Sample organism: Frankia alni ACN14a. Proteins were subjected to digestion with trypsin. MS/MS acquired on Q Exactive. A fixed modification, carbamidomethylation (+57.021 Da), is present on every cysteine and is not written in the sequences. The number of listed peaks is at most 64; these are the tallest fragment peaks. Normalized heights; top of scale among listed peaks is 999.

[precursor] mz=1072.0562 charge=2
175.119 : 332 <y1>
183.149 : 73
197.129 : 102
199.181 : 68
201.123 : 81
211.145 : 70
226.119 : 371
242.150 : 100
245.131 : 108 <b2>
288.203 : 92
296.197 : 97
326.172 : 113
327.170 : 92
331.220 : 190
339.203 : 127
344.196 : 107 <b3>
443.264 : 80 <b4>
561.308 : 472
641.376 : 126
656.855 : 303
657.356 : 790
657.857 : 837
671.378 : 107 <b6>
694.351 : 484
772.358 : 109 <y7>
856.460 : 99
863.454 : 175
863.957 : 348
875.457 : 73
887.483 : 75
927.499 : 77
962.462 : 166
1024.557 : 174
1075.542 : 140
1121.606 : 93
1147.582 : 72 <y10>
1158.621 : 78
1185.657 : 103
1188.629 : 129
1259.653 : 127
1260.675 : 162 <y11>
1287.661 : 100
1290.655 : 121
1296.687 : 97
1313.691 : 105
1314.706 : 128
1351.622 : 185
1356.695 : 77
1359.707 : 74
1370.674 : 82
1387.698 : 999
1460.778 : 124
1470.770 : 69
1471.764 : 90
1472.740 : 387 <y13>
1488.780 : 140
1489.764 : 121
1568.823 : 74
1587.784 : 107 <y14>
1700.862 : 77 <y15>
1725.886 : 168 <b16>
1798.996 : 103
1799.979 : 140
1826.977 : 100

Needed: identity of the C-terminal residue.
Arginine, R.

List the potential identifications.
1. FPVVLDPDIVYLPEGAENR (prob. 99%)

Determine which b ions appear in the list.
b2, b3, b4, b6 and b16.

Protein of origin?
Uncharacterized protein (FRAAL1383, Q0RQY1), residues 111 to 129.

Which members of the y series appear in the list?
y1, y7, y10, y11, y13, y14 and y15.